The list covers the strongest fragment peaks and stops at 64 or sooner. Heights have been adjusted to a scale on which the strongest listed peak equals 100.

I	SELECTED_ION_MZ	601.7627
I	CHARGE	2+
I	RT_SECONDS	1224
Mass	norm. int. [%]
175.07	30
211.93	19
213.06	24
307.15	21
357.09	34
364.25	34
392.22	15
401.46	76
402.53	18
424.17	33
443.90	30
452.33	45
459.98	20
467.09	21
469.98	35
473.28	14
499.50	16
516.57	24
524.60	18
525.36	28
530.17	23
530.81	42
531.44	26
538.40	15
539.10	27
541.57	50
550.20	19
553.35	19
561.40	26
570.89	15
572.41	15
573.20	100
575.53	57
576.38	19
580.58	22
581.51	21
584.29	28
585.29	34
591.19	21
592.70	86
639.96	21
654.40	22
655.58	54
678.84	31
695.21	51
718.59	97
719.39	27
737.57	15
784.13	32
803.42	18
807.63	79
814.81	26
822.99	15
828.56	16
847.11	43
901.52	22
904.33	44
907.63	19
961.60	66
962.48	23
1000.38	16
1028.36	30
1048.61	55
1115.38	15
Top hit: GPSGGEGMEPER
Match confidence: 99%
Mods: none; Formula: C47H75N15O20S; Share of listed intensity explained: 34%; Cleavages seen: 9 of 11; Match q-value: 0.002; Protein match: LIM and SH3 domain protein 1 (LASP1, Q14847); Organism: Homo sapiens; Stretches of unproven order: G7-M8, P10-E11
Fragment ions: 175.07: y1 | 401.46: y3 | 530.17: y4 | 718.59: y6 | 424.17: y7++ | 904.33: y8 | 961.60: y9 | 1048.61: y10 | 573.20: y11++ | 1028.36: b11 | 592.70: precursor-H2O++ | 402.53: y3 isotope | 719.39: y6 isotope | 962.48: y9 isotope

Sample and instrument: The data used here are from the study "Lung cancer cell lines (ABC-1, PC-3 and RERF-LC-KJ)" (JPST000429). This one is from Homo sapiens. Recorded for this sample: strain: ABC-1; material: cells; health: lung adenocarcinoma. Enzyme used for proteolysis: trypsin. For these measurements the instrument was LTQ Orbitrap and fragmentation was done by CID. Fragment masses are of low resolution, good to about 0.5 m/z.